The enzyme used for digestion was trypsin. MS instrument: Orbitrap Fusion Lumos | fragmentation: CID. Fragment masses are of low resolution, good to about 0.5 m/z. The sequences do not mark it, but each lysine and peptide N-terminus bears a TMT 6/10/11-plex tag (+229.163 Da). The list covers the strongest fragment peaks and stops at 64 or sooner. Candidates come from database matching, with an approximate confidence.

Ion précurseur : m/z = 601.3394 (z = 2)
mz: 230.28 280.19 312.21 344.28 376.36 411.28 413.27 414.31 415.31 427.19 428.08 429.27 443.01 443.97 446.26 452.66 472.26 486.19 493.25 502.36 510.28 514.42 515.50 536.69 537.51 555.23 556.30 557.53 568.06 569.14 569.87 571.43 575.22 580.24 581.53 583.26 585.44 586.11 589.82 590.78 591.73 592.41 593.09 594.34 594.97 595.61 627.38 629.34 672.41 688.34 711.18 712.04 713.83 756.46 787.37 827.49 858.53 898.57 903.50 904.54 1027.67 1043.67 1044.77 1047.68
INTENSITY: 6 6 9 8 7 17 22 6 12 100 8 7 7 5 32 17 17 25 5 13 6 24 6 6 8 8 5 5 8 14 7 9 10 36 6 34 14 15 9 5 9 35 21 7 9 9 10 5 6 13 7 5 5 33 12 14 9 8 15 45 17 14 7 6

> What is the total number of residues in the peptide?
It has 9 residues.

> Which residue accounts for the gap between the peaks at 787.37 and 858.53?
For a gap of 71.16, the match is alanine (A), with residue mass 71.04.

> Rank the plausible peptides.
NAVIEAAER
How sure: almost certain, 99%
Could also be: nothing close

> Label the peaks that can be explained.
{"344.28": "b1+", "415.31": "b2+", "446.26": "y4+", "486.19": "a3+", "514.42": "b3+", "515.50": "b3+ iso1", "575.22": "y5+", "592.41": "prec-H2O++", "627.38": "b4+", "688.34": "y6+", "756.46": "b5+", "787.37": "y7+", "827.49": "b6+", "858.53": "y8+", "898.57": "b7+", "1027.67": "b8+"}

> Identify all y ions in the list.
y4, y5, y6, y7 and y8.

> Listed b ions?
b1, b2, b3, b4, b5, b6, b7 and b8.

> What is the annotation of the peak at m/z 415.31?
The peak at m/z 415.31 is b2+: the first 2 residues (NA), charge 1+.